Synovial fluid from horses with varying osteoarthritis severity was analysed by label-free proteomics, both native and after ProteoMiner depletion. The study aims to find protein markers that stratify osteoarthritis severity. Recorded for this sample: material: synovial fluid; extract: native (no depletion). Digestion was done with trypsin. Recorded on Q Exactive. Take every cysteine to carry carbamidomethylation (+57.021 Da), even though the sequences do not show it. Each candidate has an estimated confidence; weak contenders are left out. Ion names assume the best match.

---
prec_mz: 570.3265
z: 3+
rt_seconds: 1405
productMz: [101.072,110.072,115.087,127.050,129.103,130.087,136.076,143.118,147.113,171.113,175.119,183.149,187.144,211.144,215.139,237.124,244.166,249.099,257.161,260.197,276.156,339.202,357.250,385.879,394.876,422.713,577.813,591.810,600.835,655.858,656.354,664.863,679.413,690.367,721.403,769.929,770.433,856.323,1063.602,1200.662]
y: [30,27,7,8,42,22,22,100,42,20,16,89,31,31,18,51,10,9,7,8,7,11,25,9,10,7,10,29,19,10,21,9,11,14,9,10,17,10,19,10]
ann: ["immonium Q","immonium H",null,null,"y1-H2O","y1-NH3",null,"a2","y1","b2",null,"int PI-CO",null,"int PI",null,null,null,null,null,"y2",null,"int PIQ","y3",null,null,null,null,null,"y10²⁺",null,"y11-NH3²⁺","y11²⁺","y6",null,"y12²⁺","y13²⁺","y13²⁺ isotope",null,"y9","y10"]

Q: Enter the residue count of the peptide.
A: 15 residues long.

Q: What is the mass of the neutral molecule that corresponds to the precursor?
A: M = (m/z − 1.00728) × 3 = 1707.958 Da.

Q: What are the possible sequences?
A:
  AVPIQHNNRPPQPLK: 99%

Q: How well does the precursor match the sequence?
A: The calculated m/z comes out at 570.3250, for an error of +2.6 ppm.

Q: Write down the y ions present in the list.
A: y1, y2, y3, y6, y9, y10, y11, y12 and y13.

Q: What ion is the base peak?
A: Identity of m/z 143.118: a2 - the first 2 residues (AV), charge 1+, minus CO.